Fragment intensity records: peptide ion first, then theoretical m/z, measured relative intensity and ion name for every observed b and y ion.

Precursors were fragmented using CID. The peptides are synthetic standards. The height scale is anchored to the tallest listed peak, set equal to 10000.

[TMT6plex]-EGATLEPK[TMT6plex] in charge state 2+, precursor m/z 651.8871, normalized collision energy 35
358.231: 200 <y_4^2>,
359.213: 1200 <b_1>,
376.276: 1600 <y_1>,
416.234: 600 <b_2>,
472.784: 800 <y_7^2>,
473.328: 10000 <y_2>,
487.271: 1600 <b_3>,
588.319: 1500 <b_4>,
602.371: 1200 <y_3>,
701.403: 1700 <b_5>,
715.455: 900 <y_4>,
816.503: 1500 <y_5>,
830.446: 8501 <b_6>,
887.540: 300 <y_6>,
927.498: 400 <b_7>,
944.561: 1600 <y_7>

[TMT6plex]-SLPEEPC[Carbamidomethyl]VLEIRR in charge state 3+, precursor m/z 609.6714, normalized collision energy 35
175.119: 600 <y_1>,
222.656: 1000 <y_3^2>,
317.202: 800 <b_1>,
343.719: 200 <y_5^2>,
430.286: 2800 <b_2>,
444.304: 600 <y_3>,
473.269: 200 <y_7^2>,
573.347: 800 <y_4>,
586.316: 6001 <y_9^2>,
656.382: 4600 <b_4>,
686.431: 800 <y_5>,
699.364: 1200 <y_11^2>,
755.906: 1000 <y_12^2>,
785.499: 10000 <y_6>,
826.948: 3999 <b_12^2>,
1042.583: 800 <y_8>,
1141.576: 200 <b_8>,
1383.703: 400 <b_10>

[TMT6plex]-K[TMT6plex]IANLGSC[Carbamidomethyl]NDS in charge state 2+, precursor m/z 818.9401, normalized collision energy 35
499.842: 500 <b_5^2>,
528.352: 500 <b_6^2>,
571.869: 400 <b_7^2>,
587.428: 700 <b_1>,
639.204: 200 <y_6>,
651.884: 600 <b_8^2>,
700.512: 700 <b_2>,
708.905: 1100 <b_9^2>,
752.288: 300 <y_7>,
766.419: 10000 <b_10^2>,
771.549: 600 <b_3>,
866.331: 100 <y_8>,
885.592: 800 <b_4>,
998.676: 800 <b_5>,
1055.698: 500 <b_6>,
1142.730: 400 <b_7>

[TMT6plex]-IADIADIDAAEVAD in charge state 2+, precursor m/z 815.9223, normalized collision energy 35
304.150: 1111 <y_3>,
433.193: 1111 <y_4>,
642.402: 2222 <b_4>,
690.294: 4444 <y_7>,
828.466: 2222 <b_6>,
941.551: 10000 <b_7>,
1056.578: 3332 <b_8>,
1127.615: 4444 <b_9>,
1198.652: 4444 <b_10>,
1327.694: 5553 <b_11>